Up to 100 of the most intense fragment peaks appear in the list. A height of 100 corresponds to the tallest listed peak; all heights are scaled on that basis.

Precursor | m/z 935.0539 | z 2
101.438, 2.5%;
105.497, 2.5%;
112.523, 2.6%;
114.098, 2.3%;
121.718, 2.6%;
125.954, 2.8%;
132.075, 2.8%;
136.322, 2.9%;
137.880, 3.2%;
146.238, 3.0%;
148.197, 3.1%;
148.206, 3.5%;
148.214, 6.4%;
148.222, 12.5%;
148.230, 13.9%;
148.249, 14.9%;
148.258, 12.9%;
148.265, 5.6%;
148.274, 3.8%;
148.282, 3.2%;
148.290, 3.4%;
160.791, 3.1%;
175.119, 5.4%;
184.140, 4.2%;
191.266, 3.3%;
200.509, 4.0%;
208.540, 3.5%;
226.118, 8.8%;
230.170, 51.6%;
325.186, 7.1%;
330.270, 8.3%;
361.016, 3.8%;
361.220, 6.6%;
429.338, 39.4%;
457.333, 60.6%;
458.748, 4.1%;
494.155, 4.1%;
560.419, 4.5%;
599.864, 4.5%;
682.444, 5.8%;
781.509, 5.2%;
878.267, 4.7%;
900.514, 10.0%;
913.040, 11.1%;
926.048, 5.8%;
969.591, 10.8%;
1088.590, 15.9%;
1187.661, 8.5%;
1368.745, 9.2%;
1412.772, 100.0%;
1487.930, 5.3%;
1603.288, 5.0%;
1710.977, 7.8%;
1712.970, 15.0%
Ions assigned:
* 175.119 = y1
* 361.220 = y3
* 900.514 = y8
* 1088.590 = y10
* 1187.661 = y11
* 1412.772 = y13
* 457.333 = b2
* 682.444 = b4
* 781.509 = b5
* 969.591 = b7
* 330.270 = a1
* 429.338 = a2
* 926.048 = p-18(2+)
* 226.118 = int. PQ
* 325.186 = int. VPQ
* 230.170 = cleaved tag
Top hit: K[TMT6plex]VPQVSTPTLVEVSR
Confidence: tentative, 45%
Lower-ranked matches: [TMT6plex]-KVPQVSTPTLVEVSR, doubtful, 30%
Measured neutral mass: 1868.093 Da

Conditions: The sample material stems from Felis catus. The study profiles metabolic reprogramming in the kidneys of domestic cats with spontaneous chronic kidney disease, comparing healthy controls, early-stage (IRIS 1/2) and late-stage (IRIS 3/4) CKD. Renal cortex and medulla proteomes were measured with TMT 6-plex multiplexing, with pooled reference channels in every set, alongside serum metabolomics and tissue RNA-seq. Experimental condition: material: kidney cortex. The enzyme used for digestion was trypsin. For these measurements the instrument was Orbitrap Fusion Lumos.